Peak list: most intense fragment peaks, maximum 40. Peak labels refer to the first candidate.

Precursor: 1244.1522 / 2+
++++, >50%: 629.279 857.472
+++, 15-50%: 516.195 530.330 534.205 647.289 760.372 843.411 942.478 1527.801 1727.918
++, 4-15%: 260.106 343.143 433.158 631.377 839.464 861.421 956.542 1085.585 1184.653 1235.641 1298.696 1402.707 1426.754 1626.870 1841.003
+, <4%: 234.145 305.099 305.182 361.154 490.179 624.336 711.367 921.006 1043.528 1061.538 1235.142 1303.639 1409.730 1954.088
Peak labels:
y2	234.15
y3	305.18
y5	530.33
y6	631.38
y8	857.47
y9	956.54
y10	1085.59
y11	1184.65
y12	1298.70
y13	1426.75
y14	1527.80
y15	1626.87
y16	1727.92
y17	1841.00
y17^2+	921.01
y18	1954.09
b2	305.10
b3	433.16
b4	534.21
b5	647.29
b6	760.37
b7	861.42
b9	1061.54
b11	1303.64
b12	1402.71
y8-H2O	839.46
y13-NH3	1409.73
b4-H2O	516.20
b5-H2O	629.28
b7-H2O	843.41
b8-H2O	942.48
b9-H2O	1043.53
prec-H2O^2+	1235.14
prec-NH3^2+	1235.64
internal MQ	260.11
internal MQT-H2O	343.14
internal MQT	361.15
internal PETPKA	624.34
Potential peptides:
  [Acetyl]-MMQTLLTVTQNVEVPETPKASK 99%
Molecular formula: C107H183N27O36S2; Calculated mass: 2486.2760 Da; Precursor error: +5.5 ppm; Explained intensity: 99%; Measured neutral mass: 2486.290 Da; Order not fixed by the main ion series: M1-M2, P15-E16, P18-K19, S21-K22

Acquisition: Source species: Homo sapiens. Conditions of this sample: strain: HEK293T; material: cells; treatment: MAGED2 wild type bait; genotype: MAGED2 wild type. The method of fragmentation was HCD.